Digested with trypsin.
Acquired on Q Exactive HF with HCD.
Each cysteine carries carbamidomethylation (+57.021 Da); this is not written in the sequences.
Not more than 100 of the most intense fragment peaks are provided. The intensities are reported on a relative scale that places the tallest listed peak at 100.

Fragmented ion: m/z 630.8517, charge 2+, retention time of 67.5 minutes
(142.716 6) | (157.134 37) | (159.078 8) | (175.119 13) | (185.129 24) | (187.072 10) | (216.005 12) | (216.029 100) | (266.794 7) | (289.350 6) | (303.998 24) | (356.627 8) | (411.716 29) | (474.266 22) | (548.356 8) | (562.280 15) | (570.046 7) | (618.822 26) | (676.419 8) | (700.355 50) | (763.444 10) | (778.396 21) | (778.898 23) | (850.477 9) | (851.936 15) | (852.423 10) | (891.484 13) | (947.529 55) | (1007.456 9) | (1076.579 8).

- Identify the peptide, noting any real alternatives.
  ALEPSSQFIIR 99%

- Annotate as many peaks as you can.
  175.119 is y1, 548.356 is y4, 676.419 is y5, 763.444 is y6, 850.477 is y7, 947.529 is y8, 474.266 is y8^2, 1076.579 is y9, 185.129 is b2, 157.134 is a2

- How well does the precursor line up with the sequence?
  The m/z calculates to 630.8510, so the error is +1.2 ppm.